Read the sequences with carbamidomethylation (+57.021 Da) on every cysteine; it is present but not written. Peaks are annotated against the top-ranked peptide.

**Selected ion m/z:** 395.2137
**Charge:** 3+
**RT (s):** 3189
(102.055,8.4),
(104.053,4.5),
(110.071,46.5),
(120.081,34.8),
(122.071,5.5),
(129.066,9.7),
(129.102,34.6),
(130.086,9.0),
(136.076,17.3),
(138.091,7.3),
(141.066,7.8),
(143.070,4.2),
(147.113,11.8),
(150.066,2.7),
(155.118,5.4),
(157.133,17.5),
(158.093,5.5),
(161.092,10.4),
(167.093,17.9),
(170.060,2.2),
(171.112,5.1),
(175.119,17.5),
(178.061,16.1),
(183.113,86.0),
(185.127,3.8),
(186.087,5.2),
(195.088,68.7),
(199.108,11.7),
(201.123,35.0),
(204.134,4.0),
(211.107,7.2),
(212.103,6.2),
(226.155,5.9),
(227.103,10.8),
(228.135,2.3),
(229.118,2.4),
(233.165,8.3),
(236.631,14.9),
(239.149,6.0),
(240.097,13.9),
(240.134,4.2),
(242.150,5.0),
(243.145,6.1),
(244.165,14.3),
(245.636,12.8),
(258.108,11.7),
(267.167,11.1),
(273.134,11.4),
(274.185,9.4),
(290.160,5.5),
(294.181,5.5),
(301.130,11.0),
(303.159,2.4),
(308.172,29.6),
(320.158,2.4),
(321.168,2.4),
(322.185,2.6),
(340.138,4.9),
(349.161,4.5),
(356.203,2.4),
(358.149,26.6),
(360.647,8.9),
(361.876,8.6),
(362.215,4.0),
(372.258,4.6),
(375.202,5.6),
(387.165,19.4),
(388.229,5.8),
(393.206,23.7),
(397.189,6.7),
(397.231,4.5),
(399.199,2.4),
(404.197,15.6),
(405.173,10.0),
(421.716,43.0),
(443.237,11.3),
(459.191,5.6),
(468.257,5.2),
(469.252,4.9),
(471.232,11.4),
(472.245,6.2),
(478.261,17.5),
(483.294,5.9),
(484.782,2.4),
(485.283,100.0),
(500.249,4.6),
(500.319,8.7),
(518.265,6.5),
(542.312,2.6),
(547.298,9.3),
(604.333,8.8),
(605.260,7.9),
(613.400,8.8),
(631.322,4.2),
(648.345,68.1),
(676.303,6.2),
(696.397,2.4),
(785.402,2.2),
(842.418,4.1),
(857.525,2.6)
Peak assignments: 175.119 y1, 274.185 y2, 388.229 y3, 485.283 y4, 243.145 y4++, 648.345 y5, 785.402 y6, 393.206 y6++, 842.418 y7, 421.716 y7++, 478.261 y8++, 229.118 b2, 158.093 y1-NH3, 468.257 y4-NH3, 631.322 y5-NH3, 211.107 b2-H2O, 518.265 b5-H2O, 102.055 a1, 201.123 a2, 308.172 internal-LGH, 358.149 internal-GHY, 471.232 internal-LGHY, 110.071 H immonium, 136.076 Y immonium
Suggested sequence: EVLGHYPNVR (99%)
Molecular formula: C53H82N16O15
Calculated mass: 1182.6146 Da
Mass error: +4.0 ppm
Intensity explained: 40%
Residues whose order the peaks leave open: E1-V2

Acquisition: The digesting enzyme was trypsin. The instrument was Q Exactive HF, and the fragmentation method was HCD.